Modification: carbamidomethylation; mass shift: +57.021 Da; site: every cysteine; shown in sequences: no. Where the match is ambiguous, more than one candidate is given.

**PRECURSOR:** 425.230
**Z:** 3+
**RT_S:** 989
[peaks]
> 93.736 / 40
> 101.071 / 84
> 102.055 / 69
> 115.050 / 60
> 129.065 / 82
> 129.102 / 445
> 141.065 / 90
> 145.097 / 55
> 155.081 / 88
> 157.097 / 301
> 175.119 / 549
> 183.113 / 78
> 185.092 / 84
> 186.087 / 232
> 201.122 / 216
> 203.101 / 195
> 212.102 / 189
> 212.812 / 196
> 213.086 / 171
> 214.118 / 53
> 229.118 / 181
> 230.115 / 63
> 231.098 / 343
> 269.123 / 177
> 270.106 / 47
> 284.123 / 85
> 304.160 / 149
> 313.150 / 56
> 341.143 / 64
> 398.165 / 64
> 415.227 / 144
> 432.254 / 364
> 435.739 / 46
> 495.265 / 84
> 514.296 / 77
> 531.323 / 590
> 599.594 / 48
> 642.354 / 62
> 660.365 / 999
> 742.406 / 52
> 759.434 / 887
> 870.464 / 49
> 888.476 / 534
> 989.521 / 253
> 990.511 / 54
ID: VGGATEVEVKER (almost certain)
Modifications: none | Formula: C53H92N16O20 | Theoretical neutral mass: 1272.6674 Da | Backbone bonds with an ion: 10 of 11 | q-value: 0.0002 | Measured neutral mass: 1272.668 Da | Residues whose order the peaks leave open: V1-G2
Annotated peaks: y1 (175.119) | y2 (304.160) | y3 (432.254) | y4 (531.323) | y5 (660.365) | y6 (759.434) | y7 (888.476) | y8 (989.521) | y8²⁺ (495.265) | b2 (157.097) | b3 (214.118) | y3-NH3 (415.227) | y4-NH3 (514.296) | y5-H2O (642.354) | y6-NH3 (742.406) | y7-H2O (870.464) | y7-H2O²⁺ (435.739) | a2 (129.102) | int GA-CO (101.071) | int GG (115.050) | int GA (129.065) | int GGA (186.087) | int EV-CO (201.122) | int TE-CO (203.101) | int TE-H2O (213.086) | int EV (229.118) | int TE (231.098) | imm E (102.055)

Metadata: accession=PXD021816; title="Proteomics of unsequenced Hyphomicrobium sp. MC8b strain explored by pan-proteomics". Species: Hyphomicrobium sp. MC8b. Recorded for this sample: strain: MC8b; material: cells; medium: mineral minimal medium; time: exponential phase; genome: PRJEB40967. Peptides were generated by digestion with trypsin. Data acquired on Q Exactive HF.